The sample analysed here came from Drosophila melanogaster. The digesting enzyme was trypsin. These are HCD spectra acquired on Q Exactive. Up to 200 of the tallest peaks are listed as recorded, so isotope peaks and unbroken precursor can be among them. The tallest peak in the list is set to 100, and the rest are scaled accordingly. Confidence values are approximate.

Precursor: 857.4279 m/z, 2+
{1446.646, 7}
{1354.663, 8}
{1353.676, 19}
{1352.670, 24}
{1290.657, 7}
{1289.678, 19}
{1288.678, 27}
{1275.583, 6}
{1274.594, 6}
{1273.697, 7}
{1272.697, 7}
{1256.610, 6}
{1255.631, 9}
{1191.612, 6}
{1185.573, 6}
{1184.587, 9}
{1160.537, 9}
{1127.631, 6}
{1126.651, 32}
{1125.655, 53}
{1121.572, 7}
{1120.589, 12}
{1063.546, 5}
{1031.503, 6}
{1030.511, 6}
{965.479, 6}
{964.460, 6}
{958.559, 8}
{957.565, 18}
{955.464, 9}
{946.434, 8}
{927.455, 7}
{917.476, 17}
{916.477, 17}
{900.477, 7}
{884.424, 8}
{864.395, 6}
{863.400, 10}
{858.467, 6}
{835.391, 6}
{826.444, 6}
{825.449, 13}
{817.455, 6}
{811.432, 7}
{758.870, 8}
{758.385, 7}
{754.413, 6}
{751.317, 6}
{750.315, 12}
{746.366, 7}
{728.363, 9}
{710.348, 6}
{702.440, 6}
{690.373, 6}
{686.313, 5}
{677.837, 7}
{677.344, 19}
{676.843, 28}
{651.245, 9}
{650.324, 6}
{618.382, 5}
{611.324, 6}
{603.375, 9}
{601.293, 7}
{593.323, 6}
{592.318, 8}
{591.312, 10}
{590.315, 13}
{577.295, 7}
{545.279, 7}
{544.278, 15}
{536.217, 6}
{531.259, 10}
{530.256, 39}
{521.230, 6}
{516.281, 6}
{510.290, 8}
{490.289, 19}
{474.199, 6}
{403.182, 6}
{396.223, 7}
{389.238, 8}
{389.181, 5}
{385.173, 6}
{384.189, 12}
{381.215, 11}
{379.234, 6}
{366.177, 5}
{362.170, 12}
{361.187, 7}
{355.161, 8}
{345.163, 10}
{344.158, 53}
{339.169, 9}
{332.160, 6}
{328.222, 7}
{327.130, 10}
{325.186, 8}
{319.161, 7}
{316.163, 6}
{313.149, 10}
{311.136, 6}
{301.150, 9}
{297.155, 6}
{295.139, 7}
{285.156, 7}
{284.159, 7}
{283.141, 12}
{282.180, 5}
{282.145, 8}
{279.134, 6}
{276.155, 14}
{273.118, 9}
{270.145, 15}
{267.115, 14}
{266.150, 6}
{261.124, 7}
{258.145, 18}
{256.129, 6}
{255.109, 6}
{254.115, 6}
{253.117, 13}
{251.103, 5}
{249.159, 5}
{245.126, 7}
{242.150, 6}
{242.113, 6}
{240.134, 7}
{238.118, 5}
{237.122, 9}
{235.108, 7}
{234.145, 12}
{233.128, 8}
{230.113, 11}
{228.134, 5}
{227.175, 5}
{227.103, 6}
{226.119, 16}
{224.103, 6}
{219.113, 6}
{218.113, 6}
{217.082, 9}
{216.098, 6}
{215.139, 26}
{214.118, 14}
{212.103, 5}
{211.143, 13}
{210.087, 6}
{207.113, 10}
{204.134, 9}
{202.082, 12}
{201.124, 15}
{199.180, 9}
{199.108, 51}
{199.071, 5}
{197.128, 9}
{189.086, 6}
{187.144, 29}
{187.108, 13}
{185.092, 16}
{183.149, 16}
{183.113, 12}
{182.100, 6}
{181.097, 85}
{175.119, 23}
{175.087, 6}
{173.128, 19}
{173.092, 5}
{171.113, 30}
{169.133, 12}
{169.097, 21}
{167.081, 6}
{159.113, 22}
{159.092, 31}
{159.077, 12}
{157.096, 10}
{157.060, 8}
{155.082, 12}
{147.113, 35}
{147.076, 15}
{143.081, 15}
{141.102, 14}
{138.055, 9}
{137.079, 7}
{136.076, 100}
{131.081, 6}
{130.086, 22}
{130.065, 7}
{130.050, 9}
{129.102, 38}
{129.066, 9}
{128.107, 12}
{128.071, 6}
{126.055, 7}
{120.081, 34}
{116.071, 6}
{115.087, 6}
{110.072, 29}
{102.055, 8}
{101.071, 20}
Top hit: PTYPAGYM[Oxidation]DVITLEK (confidence 99%)
Formula: C78H120N16O25S
Monoisotopic mass: 1712.8331 Da
Precursor mass error: +4.7 ppm
Share of listed intensity explained: 34%
Cleavages seen: 11 of 14
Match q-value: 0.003
Protein's organism: Drosophila melanogaster
Order not shown by the fragments: P1-T2, G6-M8
Fragment annotation: Imm-E = 102.055 | y1-H2O = 129.102 | y1-NH3 = 130.086 | Imm-Y = 136.076 | Imm-Y+i = 137.079 | y1 = 147.113 | a2 = 171.113 | b2-H2O = 181.097 | b2-H2O+i = 182.100 | b2 = 199.108 | internal PAG = 226.119 | y2-H2O = 258.145 | y2 = 276.155 | internal ITL = 328.222 | internal YPA = 332.160 | b3-H2O = 344.158 | b3-H2O+i = 345.163 | b3 = 362.170 | internal YPAG = 389.181 | y3 = 389.238 | y4 = 490.289 | b5 = 530.256 | b5+i = 531.259 | internal PAGYM[Oxidation] = 536.217 | y5 = 603.375 | internal PAGYM[Oxidation]D = 651.245 | y12²⁺ = 676.843 | y12²⁺+i = 677.344 | y6 = 702.440 | y7 = 817.455 | y10-CH4SO = 1120.589 | y10 = 1184.587 | y11 = 1255.631 | y12-CH4SO = 1288.678 | y12-CH4SO+i = 1289.678 | y12 = 1352.670 | y12+i = 1353.676